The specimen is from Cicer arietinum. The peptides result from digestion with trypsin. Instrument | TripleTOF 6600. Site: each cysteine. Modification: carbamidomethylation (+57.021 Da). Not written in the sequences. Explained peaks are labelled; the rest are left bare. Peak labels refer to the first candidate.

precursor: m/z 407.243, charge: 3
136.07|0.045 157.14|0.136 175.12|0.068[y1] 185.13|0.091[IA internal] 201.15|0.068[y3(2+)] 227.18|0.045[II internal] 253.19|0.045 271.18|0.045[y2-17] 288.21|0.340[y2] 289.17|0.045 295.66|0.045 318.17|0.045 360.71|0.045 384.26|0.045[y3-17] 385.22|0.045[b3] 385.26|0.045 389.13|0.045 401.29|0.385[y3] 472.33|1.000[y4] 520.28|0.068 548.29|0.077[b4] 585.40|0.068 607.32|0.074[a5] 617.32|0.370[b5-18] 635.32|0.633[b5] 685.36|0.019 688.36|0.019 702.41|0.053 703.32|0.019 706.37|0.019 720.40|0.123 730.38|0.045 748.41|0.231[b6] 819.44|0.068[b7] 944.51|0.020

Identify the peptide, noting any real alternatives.
LRDYSIAIIR
Probability correct: 99%

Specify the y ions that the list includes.
y1, y2, y3 and y4.

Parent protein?
Carbamoyl phosphate synthase arginine-specific large chain, chloroplastic (LOC101495698, A0A1S2XER0), residues 338 to 347.

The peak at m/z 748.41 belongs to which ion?
The ion at m/z 748.41 is b6, corresponding to the first 6 residues (LRDYSI), charge 1+.

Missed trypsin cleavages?
Missed sites: 1, after R2.